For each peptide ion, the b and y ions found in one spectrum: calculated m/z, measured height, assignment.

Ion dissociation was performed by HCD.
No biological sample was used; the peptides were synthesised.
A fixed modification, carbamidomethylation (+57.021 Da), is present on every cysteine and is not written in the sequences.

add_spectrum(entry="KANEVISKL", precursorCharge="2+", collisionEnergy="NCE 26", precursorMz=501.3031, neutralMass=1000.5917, moz=np.array([132.102, 200.139, 260.197, 347.229, 435.756, 443.225, 460.313, 542.293, 559.381, 655.377, 742.409, 802.467, 870.504, 873.504]), abundance=np.array([28, 13, 53, 38, 15, 12, 22, 23, 8, 100, 100, 28, 22, 53]), annotation=["y1", "b2", "y2", "y3", "b8++", "b4", "y4", "b5", "y5", "b6", "b7", "y7", "b8", "y8"])

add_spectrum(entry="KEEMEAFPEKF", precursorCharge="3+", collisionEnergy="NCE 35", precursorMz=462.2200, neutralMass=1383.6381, moz=np.array([166.086, 258.145, 260.642, 294.181, 334.176, 387.187, 423.224, 434.216, 518.228, 520.277, 647.271, 667.345, 718.308, 738.382, 865.376]), abundance=np.array([10, 19, 60, 85, 5, 16, 19, 2, 20, 100, 28, 8, 50, 2, 2]), annotation=["y1", "b2", "y4++", "y2", "y5++", "b3", "y3", "y7++", "b4", "y4", "b5", "y5", "b6", "y6", "b7"])

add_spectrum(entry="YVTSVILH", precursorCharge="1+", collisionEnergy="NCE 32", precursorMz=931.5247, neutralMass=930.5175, moz=np.array([156.077, 263.139, 269.161, 364.187, 382.245, 451.219, 481.313, 550.287, 568.345, 663.371, 669.393, 768.461, 776.455]), abundance=np.array([100, 43, 89, 27, 57, 35, 11, 46, 9, 32, 14, 2, 7]), annotation=["y1", "b2", "y2", "b3", "y3", "b4", "y4", "b5", "y5", "b6", "y6", "y7", "b7"])

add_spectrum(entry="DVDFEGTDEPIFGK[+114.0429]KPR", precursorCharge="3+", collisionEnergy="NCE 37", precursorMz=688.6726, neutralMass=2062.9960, moz=np.array([175.119, 215.103, 272.172, 330.130, 400.267, 423.751, 528.819, 593.341, 699.426, 729.889, 794.410, 846.494, 959.578, 1056.631, 1185.674, 1300.701, 1458.770]), abundance=np.array([29, 50, 37, 49, 9, 10, 37, 6, 61, 12, 8, 85, 26, 100, 12, 12, 6]), annotation=["y1", "b2", "y2", "b3", "y3", "y6++", "y8++", "y9++", "y5", "y12++", "y13++", "y6", "y7", "y8", "y9", "y10", "y12"])

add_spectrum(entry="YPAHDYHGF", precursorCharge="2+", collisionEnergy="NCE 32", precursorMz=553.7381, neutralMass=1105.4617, moz=np.array([166.086, 223.108, 261.123, 332.160, 360.167, 388.162, 423.680, 442.688, 469.219, 471.199, 472.206, 523.230, 584.246, 638.257, 747.310, 775.316, 846.353, 884.369, 943.406]), abundance=np.array([9, 14, 17, 5, 19, 31, 15, 15, 2, 12, 100, 14, 14, 17, 10, 34, 43, 4, 17]), annotation=["y1", "y2", "b2", "b3", "y3", "y6++", "y7++", "b7++", "b4", "b8++", "y8++", "y4", "b5", "y5", "b6", "y6", "y7", "b7", "y8"])

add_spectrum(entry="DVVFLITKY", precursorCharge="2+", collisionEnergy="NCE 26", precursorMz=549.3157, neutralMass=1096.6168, moz=np.array([182.081, 215.103, 310.176, 314.171, 319.200, 392.734, 411.224, 442.268, 458.779, 461.239, 524.308, 574.324, 637.392, 687.408, 784.460, 788.455, 883.529]), abundance=np.array([26, 95, 17, 47, 1, 3, 21, 12, 2, 20, 31, 23, 49, 14, 100, 13, 89]), annotation=["y1", "b2", "y2", "b3", "y5++", "y6++", "y3", "y7++", "b8++", "b4", "y4", "b5", "y5", "b6", "y6", "b7", "y7"])